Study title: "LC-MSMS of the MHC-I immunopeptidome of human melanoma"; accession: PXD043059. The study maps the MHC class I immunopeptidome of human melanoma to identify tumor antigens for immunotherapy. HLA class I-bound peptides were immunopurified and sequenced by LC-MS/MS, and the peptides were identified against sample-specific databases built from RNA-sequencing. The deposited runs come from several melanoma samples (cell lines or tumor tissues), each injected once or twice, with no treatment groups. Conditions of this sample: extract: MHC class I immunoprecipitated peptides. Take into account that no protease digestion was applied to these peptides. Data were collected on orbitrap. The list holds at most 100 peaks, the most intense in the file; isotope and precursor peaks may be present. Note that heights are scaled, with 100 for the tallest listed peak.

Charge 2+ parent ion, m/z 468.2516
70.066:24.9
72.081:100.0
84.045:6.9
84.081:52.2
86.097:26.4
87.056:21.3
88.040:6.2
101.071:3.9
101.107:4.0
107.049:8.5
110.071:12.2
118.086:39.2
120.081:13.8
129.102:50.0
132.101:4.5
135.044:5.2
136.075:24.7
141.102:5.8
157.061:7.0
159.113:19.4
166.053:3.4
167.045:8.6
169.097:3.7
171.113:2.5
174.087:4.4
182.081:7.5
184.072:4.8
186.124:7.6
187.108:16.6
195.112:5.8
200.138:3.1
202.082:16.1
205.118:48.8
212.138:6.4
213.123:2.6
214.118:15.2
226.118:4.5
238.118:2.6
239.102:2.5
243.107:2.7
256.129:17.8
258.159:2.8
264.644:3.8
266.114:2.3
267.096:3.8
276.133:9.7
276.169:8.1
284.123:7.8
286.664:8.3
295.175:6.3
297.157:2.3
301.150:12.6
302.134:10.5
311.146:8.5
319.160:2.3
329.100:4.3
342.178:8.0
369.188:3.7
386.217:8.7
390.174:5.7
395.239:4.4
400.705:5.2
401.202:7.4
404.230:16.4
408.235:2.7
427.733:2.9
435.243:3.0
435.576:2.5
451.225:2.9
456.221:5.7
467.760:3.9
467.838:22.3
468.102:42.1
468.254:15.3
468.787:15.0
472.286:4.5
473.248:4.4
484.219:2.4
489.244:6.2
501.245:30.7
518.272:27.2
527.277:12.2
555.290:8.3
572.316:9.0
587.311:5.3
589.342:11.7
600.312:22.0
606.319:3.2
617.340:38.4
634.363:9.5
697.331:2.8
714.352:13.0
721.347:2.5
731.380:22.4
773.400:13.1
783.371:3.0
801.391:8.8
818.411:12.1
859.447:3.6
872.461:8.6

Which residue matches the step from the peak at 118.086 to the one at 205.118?
Observed 87.032, residue mass 87.032, matched to serine (S).

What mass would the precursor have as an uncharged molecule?
934.489 Da, i.e. (m/z − 1.00728) × 2.

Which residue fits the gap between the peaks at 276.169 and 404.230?
Taking the difference yields 128.061, in agreement with glutamine (Q), residue mass 128.059.

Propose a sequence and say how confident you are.
  KFQNVNSV	99%

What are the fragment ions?
immonium V: 72.081
immonium K-NH3: 84.081
y2: 205.118
y1: 118.086
b5: 617.340
b4-NH3: 501.245
b4: 518.272
b6: 731.380
b5-NH3: 600.312
immonium N: 87.056
y2-H2O: 187.108
b3: 404.230
int(NS): 202.082
int(NV): 214.118
immonium F: 120.081
b6-NH3: 714.352
y3-H2O: 301.150
b7: 818.411
a5: 589.342
y3-NH3: 302.134
int(FQ): 276.133
b7-NH3: 801.391
b3-H2O: 386.217
b2: 276.169
int(QNV): 342.178
int(NV-CO): 186.124
y4-NH3: 401.202
immonium Q-NH3: 84.045
int(FQNV): 489.244
int(QNVN): 456.221
int(FQN): 390.174
b7-H2O(2+): 400.705
int(NS-H2O): 184.072
int(NS-CO): 174.087
a1: 101.107
immonium Q: 101.071
b2-H2O: 258.159
int(QN): 243.107
y3: 319.160